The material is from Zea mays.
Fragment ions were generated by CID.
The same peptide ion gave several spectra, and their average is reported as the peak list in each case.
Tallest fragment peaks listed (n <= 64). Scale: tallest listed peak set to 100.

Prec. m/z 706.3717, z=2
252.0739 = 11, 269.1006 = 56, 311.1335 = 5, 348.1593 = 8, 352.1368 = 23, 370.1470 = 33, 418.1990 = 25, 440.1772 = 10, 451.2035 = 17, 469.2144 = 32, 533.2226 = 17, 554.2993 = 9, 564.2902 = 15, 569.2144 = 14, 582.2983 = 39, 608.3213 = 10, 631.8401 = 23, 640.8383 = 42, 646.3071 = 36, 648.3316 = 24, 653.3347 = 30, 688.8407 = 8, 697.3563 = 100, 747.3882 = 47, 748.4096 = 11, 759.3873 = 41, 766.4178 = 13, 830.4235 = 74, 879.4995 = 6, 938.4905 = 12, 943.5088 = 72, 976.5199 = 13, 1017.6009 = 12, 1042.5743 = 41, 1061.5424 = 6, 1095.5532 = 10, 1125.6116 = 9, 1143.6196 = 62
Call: MHTVLALLDGEGR
Conf.: 99%
Modified residues: none
Elemental formula: C60H102N18O19S
Calculated mass: 1410.7289 Da
Explained intensity: 82%
Bond coverage: 9 of 12
Order taken from the database: G10-R13
Interpreted peaks:
- 269.1006: b2+
- 352.1368: b3-H2O+
- 370.1470: b3+
- 418.1990: y4+
- 451.2035: b4-H2O+
- 469.2144: b4+
- 533.2226: y5+
- 554.2993: a5+
- 564.2902: b5-H2O+
- 582.2983: b5+
- 631.8401: y12-H2O++
- 640.8383: y12++
- 646.3071: y6+
- 653.3347: b6+
- 697.3563: p-H2O++
- 748.4096: b7-H2O+
- 759.3873: y7+
- 766.4178: b7+
- 830.4235: y8+
- 879.4995: b8+
- 943.5088: y9+
- 976.5199: b9-H2O+
- 1042.5743: y10+
- 1125.6116: y11-H2O+
- 1143.6196: y11+